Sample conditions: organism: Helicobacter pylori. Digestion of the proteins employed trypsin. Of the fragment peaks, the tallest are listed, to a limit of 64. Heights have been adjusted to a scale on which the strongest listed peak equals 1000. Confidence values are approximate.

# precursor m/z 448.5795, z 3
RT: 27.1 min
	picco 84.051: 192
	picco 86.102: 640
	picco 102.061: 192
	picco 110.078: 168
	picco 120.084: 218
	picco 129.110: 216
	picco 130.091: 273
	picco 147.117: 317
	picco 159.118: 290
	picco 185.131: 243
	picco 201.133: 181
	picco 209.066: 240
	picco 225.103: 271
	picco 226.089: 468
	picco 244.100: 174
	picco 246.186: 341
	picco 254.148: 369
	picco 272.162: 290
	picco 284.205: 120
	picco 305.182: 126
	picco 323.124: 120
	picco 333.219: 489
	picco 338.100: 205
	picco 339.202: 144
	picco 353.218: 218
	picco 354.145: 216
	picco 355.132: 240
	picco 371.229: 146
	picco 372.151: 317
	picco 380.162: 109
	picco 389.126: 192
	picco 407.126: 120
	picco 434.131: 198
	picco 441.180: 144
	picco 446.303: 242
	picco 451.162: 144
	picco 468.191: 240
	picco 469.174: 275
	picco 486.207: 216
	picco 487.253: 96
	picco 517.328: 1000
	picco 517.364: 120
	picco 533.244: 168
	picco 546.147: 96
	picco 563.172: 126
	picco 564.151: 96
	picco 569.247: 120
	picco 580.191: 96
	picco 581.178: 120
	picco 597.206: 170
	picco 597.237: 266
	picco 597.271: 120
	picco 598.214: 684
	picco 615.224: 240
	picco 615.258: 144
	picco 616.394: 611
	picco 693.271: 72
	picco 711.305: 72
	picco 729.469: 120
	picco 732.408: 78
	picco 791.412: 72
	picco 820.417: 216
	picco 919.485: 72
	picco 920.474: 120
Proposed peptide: QNENELVALSVK
Chance of being right: 0.99
Could also be: -
Mods: none; Theoretical neutral mass: 1342.7092 Da; Precursor mass error: +5.5 ppm; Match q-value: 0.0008; Protein: Glycine--tRNA ligase beta subunit (glyS, P56454); Residues: 437-448; Observed mass: 1342.717 Da; Order not fixed by the main ion series: Q1-E3
Peak labels: y1-NH3+ = 130.091 | y1+ = 147.117 | int AL = 185.131 | b2-H2O+ = 225.103 | b2-NH3+ = 226.089 | y2+ = 246.186 | int ALS-H2O = 254.148 | int ALS = 272.162 | y3+ = 333.219 | b3-H2O+ = 354.145 | b3-NH3+ = 355.132 | int VALS = 371.229 | b3+ = 372.151 | y4+ = 446.303 | b4-H2O+ = 468.191 | b4-NH3+ = 469.174 | b4+ = 486.207 | y5+ = 517.328 | b5-H2O+ = 597.237 | b5-NH3+ = 598.214 | b5+ = 615.224 | y6+ = 616.394 | b6-NH3+ = 711.305 | y7+ = 729.469